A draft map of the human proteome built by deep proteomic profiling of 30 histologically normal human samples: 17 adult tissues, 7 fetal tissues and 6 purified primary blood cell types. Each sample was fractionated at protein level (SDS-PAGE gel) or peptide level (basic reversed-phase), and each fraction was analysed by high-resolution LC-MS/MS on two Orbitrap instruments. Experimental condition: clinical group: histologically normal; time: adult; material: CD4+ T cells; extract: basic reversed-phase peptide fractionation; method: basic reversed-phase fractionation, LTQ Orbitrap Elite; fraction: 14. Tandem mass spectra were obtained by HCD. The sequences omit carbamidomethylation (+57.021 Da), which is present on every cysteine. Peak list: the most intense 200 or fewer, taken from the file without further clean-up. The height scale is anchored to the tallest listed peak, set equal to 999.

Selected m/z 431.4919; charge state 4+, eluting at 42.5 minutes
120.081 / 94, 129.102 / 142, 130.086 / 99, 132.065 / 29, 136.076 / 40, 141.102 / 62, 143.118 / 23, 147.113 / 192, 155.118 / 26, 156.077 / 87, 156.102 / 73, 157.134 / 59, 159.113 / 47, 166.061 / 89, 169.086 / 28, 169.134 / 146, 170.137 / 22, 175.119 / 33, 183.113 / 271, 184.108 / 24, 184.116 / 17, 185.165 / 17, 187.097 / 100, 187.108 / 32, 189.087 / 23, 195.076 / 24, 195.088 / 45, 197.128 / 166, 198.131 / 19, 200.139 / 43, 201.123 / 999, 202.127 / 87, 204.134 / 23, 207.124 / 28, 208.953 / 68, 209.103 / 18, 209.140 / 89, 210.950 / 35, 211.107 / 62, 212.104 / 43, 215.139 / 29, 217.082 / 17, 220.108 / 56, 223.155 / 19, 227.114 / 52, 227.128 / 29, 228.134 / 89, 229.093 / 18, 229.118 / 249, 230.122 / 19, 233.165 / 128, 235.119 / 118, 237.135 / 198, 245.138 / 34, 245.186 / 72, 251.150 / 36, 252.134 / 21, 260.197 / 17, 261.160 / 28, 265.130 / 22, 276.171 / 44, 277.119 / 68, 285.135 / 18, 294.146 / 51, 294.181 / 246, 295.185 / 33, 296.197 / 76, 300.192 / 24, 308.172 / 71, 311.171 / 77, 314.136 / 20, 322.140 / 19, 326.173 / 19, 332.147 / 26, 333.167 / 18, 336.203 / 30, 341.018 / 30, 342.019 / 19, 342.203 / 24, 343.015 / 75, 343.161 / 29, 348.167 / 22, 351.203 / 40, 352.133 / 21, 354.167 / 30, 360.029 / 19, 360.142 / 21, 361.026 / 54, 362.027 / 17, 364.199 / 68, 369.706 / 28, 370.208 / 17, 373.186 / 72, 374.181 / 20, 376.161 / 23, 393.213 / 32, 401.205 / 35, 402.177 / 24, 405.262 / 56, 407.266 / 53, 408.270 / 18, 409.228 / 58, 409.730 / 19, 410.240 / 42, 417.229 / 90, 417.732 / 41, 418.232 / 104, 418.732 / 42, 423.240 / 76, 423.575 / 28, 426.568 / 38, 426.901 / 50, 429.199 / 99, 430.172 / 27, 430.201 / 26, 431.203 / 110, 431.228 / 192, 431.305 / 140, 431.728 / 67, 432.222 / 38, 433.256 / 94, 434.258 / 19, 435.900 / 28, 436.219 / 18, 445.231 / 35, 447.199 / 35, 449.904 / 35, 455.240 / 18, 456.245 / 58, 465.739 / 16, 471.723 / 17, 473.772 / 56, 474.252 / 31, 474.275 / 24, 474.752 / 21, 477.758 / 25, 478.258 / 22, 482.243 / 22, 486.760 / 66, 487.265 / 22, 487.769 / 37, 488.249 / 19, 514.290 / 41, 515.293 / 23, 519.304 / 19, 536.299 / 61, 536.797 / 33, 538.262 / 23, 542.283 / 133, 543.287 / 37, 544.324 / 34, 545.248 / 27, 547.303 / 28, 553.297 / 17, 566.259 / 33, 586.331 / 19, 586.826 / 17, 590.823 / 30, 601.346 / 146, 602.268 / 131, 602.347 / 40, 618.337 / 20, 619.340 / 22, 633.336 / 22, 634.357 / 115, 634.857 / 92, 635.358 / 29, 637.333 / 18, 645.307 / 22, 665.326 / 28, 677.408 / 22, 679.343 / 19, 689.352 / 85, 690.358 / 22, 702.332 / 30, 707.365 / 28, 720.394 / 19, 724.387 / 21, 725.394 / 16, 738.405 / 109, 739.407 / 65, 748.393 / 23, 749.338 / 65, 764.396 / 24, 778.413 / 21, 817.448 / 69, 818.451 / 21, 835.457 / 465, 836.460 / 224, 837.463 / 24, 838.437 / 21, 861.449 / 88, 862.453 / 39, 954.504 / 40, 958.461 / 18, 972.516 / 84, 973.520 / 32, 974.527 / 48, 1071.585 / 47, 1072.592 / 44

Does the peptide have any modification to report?
No modifications to list.

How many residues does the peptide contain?
The peptide is 15 residues long.

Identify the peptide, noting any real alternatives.
LDINPVVHPHGHIFK
Match confidence: high, 99%

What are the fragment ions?
y7: 835.457
b2: 229.118
y2: 294.181
y7 M+1: 836.460
y1: 147.113
y5: 601.346
y1-H2O: 129.102
internal-PHGHI: 542.283
y11^2: 634.357
y6: 738.405
y7^2: 418.232
y1-NH3: 130.086
internal-HPHG: 429.199
internal-PVVH: 433.256
immonium F: 120.081
y11^2 M+1: 634.857
internal-PHGHIF: 689.352
y8: 972.516
internal-NPV: 311.171
y11^3: 423.240
internal-PVV: 296.197
internal-GHI: 308.172
y8^2: 486.760
y6 M+1: 739.407
b2-H2O: 211.107
y9^2: 536.299
b4: 456.245
y3: 407.266
y9: 1071.585
y2-H2O: 276.171
y9 M+1: 1072.592
internal-NPVV: 410.240
y7^2 M+1: 418.732
y5 M+1: 602.347
internal-PHGHI M+1: 543.287
internal-HGHI: 445.231
y4: 544.324
y9^2 M+1: 536.797
y2 M+1: 295.185
y8 M+1: 973.520
internal-VVH: 336.203
y11^2 M+2: 635.358
internal-DIN: 343.161
y11^3 M+1: 423.575
y6^2: 369.706
internal-HGH: 332.147
internal-HPHG M+1: 430.201
b3: 342.203
y7 M+2: 837.463
y3^2: 204.134
y8^2 M+1: 487.265
internal-PHGHIF M+1: 690.358
internal-PVVH M+1: 434.258
b2 M+1: 230.122
internal-GHIF: 455.240
y3 M+1: 408.270
b5: 553.297
y6^2 M+1: 370.208

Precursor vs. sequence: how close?
The calculated value is m/z 431.4914, and the resulting error is +1.1 ppm.

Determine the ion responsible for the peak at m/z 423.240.
The signal at m/z 423.240 is annotated y11^3: the last 11 residues (PVVHPHGHIFK), charge 3+.